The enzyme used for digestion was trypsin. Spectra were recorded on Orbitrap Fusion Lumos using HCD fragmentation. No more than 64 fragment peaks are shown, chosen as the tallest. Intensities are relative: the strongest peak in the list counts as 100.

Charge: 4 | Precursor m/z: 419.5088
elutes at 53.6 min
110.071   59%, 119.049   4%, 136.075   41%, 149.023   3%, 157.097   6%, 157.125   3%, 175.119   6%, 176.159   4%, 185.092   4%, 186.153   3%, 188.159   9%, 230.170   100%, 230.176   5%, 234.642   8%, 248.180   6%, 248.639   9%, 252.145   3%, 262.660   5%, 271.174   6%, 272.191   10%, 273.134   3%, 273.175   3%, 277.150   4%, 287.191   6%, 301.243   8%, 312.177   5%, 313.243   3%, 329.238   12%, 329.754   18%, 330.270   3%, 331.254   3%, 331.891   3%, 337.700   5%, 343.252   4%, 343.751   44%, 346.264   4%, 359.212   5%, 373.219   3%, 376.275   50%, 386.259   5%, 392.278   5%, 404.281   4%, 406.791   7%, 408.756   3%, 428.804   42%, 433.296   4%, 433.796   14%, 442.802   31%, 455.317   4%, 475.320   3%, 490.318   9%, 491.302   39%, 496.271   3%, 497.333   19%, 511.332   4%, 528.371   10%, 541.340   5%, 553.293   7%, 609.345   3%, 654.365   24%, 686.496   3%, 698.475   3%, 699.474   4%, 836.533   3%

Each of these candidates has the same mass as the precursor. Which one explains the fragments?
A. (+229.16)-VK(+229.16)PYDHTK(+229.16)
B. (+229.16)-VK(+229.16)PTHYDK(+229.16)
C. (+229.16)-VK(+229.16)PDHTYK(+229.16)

(+229.16)-VK(+229.16)PTHYDK(+229.16) (B). Count of matched b and y ions: 5 for A, 9 for B and 5 for C.

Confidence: very strong, 99%
Peaks accounted for: 376.275 -> y1, 491.302 -> y2, 654.365 -> y3, 329.238 -> b1, 686.496 -> b2, 343.751 -> b2(2+), 392.278 -> b3(2+), 442.802 -> b4(2+), 511.332 -> b5(2+), 433.796 -> b4-H2O(2+), 301.243 -> a1, 455.317 -> internal K(+229.16)P, 110.071 -> H immonium, 136.075 -> Y immonium, 230.170 -> cleaved tag